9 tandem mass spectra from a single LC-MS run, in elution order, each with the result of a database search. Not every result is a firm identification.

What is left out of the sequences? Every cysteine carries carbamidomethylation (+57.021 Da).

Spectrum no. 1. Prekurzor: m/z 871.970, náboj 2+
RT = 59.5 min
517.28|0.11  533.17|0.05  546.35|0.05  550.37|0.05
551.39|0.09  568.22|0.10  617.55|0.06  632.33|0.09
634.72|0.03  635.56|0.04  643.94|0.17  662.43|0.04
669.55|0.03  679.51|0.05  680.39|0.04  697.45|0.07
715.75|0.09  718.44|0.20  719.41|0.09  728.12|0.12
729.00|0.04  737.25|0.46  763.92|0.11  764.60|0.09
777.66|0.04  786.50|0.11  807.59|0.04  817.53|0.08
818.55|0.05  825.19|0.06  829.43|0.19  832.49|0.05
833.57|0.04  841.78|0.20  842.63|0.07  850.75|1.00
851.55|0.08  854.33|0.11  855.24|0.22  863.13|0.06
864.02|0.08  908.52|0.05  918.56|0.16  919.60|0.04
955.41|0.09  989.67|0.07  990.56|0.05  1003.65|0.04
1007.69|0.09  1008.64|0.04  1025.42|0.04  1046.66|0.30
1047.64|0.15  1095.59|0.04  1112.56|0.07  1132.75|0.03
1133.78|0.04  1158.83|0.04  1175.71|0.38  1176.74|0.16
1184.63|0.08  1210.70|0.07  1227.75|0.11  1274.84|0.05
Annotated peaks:
546.35,y4
550.37,b6-H2O
551.39,b6-NH3
568.22,b6
697.45,b7
718.44,y6
719.41,y6 isotope
728.12,y14-H2O^2+
737.25,y14^2+
817.53,y7
818.55,y7 isotope
863.13,prec-H2O^2+
908.52,b10-H2O
918.56,y8
919.60,y8 isotope
989.67,y9
990.56,y9 isotope
1025.42,b11
1046.66,y10
1047.64,y10 isotope
1175.71,y11
1176.74,y11 isotope
1274.84,y12
Proposed peptides:
1) VGNPTVEGATVTAK[Carbamyl]VEK: 85%
2) something else: 15%

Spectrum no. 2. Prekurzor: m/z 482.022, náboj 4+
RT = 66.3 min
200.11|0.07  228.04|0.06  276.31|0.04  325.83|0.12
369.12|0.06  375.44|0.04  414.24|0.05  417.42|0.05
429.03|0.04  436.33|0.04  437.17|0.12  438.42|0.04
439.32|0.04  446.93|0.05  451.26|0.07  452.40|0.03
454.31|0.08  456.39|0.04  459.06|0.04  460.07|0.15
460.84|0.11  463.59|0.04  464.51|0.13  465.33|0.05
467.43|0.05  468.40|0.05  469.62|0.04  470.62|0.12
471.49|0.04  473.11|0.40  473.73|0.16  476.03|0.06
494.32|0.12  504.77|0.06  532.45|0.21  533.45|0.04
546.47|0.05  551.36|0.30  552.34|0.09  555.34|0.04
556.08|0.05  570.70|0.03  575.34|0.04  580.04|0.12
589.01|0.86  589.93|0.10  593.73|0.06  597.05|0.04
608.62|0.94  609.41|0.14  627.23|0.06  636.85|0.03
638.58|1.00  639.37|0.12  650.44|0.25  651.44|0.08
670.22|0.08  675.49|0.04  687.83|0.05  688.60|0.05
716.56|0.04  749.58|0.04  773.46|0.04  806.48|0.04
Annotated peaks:
200.11,b1
325.83,y6^2+
414.24,b3
473.73,b8-H2O^2+
494.32,y4
532.45,b9^2+
551.36,y5
552.34,y5 isotope
580.04,b10-H2O^2+
589.01,b10^2+
638.58,b11^2+
650.44,y6
651.44,y6 isotope
749.58,y7
Proposed peptides:
1) [Carbamyl]-RVDYSGRSVIVVGPHLK: 80%
2) something else: 20%

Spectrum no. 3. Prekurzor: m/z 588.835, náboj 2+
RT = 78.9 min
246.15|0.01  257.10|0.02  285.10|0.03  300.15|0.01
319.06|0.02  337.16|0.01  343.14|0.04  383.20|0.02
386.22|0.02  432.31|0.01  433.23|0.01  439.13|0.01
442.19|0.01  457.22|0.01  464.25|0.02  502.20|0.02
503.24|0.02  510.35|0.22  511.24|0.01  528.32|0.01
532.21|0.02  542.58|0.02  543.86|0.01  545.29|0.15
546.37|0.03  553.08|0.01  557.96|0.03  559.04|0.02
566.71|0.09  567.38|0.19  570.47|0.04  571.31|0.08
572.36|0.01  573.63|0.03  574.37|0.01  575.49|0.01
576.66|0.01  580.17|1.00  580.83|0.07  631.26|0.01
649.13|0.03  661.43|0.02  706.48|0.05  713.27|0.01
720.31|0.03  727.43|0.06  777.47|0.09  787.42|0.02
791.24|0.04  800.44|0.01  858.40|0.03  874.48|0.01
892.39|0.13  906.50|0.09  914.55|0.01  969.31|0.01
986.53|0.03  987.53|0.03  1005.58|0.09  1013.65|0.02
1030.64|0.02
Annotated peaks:
464.25,y4
567.38,b5-NH3
580.17,prec-H2O^2+
706.48,y6
777.47,y7
906.50,y8
987.53,y9-H2O
1005.58,y9
Proposed peptides:
1) [Carbamyl]-KVEAIEFAVK: 85%
2) something else: 15%

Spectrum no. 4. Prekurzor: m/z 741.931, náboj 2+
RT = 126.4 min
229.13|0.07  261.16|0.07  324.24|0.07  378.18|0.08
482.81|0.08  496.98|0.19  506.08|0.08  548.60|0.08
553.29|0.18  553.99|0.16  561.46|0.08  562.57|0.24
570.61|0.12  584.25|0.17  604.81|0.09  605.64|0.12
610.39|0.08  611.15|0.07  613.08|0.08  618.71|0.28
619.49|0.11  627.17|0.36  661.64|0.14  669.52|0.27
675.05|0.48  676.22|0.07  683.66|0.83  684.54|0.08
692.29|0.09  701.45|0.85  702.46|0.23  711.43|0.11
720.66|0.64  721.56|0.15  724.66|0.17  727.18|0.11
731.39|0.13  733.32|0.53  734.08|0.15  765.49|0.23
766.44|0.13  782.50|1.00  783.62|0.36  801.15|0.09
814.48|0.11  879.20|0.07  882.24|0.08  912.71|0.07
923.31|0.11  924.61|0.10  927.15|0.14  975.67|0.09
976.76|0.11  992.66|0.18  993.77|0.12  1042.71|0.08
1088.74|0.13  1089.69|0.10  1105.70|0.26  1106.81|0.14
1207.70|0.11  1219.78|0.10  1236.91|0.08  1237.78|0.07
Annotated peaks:
229.13,y2-H2O
378.18,y3
496.98,b8^2+
669.52,b5
683.66,b11^2+
701.45,y6
702.46,y6 isotope
733.32,prec-H2O^2+
765.49,b6-NH3
766.44,b6-NH3 isotope
782.50,b6
783.62,b6 isotope
814.48,y7
975.67,b8-NH3
992.66,b8
993.77,b8 isotope
1088.74,b9-NH3
1089.69,b9-NH3 isotope
1105.70,b9
1106.81,b9 isotope
1219.78,b10-NH3
1236.91,b10
1237.78,b10 isotope
Proposed peptides:
1) [Carbamyl]-RKPMIIPIIMEV: 40%
2) RK[Carbamyl]PMIIPIIMEV: 25%
3) something else: 35%
Same sequence; the site is what is uncertain.

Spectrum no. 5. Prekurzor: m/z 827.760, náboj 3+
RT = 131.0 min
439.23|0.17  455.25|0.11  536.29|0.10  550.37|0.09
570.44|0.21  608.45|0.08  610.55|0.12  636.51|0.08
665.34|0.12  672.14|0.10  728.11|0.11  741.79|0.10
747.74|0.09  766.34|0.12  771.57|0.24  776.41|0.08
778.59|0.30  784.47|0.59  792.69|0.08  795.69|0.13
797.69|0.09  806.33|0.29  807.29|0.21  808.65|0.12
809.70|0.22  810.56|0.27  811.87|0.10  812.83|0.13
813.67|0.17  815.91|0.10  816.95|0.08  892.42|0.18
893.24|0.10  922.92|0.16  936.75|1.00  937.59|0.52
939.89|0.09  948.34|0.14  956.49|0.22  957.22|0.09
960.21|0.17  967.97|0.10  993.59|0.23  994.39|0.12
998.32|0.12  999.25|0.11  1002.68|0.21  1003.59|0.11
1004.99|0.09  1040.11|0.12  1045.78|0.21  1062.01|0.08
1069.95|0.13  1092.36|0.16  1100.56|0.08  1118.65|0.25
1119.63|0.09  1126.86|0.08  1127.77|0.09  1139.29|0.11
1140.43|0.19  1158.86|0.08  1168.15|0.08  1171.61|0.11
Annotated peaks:
455.25,b4 or y4-H2O
570.44,y5
636.51,b12^2+
672.14,b13^2+
771.57,b15^2+
892.42,b17^2+
956.49,b9 or b18^2+
1062.01,y20-H2O^2+
Proposed peptides:
1) NNILSQASQAMLAQANQQPQNVL: 55%
2) something else: 45%

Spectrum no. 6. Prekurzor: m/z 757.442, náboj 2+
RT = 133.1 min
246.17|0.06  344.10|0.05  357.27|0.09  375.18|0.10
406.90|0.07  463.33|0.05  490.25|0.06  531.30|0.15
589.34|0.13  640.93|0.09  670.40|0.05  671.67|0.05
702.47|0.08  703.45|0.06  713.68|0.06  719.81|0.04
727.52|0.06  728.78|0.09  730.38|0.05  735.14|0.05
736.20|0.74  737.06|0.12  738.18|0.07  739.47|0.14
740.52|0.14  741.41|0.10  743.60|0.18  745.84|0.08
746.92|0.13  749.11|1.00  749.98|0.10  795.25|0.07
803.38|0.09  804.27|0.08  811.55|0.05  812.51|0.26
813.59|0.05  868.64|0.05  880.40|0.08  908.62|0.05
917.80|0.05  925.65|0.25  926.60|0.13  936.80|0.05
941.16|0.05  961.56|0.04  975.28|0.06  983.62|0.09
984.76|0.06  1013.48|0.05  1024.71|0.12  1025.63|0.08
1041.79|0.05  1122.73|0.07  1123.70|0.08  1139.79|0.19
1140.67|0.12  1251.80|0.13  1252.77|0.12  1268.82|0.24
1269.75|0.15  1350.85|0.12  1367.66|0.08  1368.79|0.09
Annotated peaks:
246.17,y2
357.27,y3-H2O
375.18,y3
490.25,y4
531.30,b4
589.34,y5
702.47,y6
812.51,b7
813.59,b7 isotope
868.64,y8-H2O
908.62,b8-NH3
925.65,b8
926.60,b8 isotope
983.62,y9
984.76,y9 isotope
1024.71,b9
1025.63,b9 isotope
1122.73,b10-NH3
1139.79,b10
1140.67,b10 isotope
1251.80,b11-NH3
1252.77,b11-NH3 isotope
1268.82,b11
1269.75,b11 isotope
1350.85,b12-NH3
1367.66,b12
1368.79,b12 isotope
Proposed peptides:
1) [Carbamyl]-RLAFPLAIVDEVK: 65%
2) something else: 35%

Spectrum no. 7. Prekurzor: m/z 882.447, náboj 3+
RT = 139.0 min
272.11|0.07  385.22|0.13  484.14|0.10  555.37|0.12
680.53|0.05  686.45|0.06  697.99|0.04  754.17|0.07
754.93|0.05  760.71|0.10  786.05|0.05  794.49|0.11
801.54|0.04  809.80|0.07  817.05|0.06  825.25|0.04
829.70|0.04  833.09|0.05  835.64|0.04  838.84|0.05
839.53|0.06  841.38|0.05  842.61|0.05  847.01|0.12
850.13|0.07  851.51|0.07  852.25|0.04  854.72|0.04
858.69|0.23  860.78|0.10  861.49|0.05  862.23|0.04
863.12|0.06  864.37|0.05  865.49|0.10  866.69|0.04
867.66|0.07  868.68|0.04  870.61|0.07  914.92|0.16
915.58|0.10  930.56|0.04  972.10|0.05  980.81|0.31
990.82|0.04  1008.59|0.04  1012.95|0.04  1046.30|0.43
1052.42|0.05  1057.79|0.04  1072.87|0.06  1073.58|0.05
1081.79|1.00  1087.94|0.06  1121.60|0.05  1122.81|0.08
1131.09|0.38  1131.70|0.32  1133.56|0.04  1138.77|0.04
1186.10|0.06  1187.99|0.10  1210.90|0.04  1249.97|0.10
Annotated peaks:
272.11,b2
385.22,b3
555.37,b5
686.45,b6
794.49,y14^2+
858.69,y15^2+
861.49,y7
914.92,y16^2+
930.56,b8
980.81,y17^2+
1046.30,y18^2+
1081.79,y19^2+
1131.09,y20^2+
1131.70,y10
1187.99,y21^2+
1249.97,b22^2+
Proposed peptides:
1) [Carbamyl]-DLLVAMMIQNVQDRGGSHYVVEK: 85%
2) something else: 15%

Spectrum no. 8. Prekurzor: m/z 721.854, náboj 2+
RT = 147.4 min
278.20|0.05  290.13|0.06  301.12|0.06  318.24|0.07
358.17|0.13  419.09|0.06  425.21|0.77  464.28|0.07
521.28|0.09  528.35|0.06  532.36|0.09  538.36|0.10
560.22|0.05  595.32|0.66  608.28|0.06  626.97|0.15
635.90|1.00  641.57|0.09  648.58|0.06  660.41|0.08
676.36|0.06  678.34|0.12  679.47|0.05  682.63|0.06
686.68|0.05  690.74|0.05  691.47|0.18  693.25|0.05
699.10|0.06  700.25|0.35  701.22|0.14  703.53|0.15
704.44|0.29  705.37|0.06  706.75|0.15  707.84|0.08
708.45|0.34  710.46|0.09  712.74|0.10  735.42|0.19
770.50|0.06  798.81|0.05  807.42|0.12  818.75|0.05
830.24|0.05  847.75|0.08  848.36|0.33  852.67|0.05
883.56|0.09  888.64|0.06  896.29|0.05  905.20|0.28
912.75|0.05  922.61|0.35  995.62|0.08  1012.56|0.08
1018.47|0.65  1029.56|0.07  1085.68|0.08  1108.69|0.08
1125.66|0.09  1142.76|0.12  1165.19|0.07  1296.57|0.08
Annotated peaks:
278.20,y2
301.12,b2
358.17,b3
425.21,y3
521.28,b4
538.36,y4
595.32,y5
608.28,a5
626.97,y11-H2O^2+
635.90,y11^2+
691.47,y6-NH3
708.45,y6
712.74,prec-H2O^2+
735.42,b6
807.42,y7
830.24,b7-H2O
848.36,b7
905.20,b8
922.61,y8
1018.47,b9
1085.68,y9
1125.66,y10-NH3
1142.76,y10
1296.57,b11
Proposed peptides:
1) [Carbamyl]-EQGYDVIGIFMK: 90%

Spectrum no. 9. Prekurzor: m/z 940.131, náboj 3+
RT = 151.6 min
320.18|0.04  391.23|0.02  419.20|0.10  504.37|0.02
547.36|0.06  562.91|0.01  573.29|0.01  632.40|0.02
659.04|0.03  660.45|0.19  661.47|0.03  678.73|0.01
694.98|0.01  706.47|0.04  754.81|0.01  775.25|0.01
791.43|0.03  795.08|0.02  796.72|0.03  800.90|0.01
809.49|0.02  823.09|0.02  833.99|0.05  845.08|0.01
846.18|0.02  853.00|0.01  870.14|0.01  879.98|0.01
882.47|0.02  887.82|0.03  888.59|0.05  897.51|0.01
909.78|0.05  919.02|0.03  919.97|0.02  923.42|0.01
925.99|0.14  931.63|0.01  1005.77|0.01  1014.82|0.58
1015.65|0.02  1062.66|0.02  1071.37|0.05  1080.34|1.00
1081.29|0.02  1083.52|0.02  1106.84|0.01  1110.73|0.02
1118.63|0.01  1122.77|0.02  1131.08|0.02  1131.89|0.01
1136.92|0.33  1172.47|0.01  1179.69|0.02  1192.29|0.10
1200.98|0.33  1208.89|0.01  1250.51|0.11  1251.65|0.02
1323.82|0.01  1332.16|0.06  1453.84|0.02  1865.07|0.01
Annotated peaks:
320.18,b2
419.20,b3
547.36,b4
659.04,b11^2+
660.45,b5
661.47,b5 isotope
706.47,y6
791.43,b6
833.99,y21^3+
888.59,b7
909.78,y15^2+
925.99,b15^2+
1014.82,y17^2+
1080.34,y18^2+
1136.92,y19^2+
1192.29,y20-NH3^2+
1200.98,y20^2+
1250.51,y21^2+
Proposed peptides:
1) [Carbamyl]-LYVQIMPLEDANTYRFDPFDVTK: 85%
2) something else: 15%

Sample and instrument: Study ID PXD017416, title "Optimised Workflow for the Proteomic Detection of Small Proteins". Material from Bacillus subtilis subsp. subtilis str. 168 was analysed. Experimental condition: strain: 168 trp+; material: cells; extract: Lys-C digest; method: LTQ Orbitrap Elite, CID. Peptides were fragmented with CID. Low-resolution MS/MS; allow 0.5 m/z on fragment masses.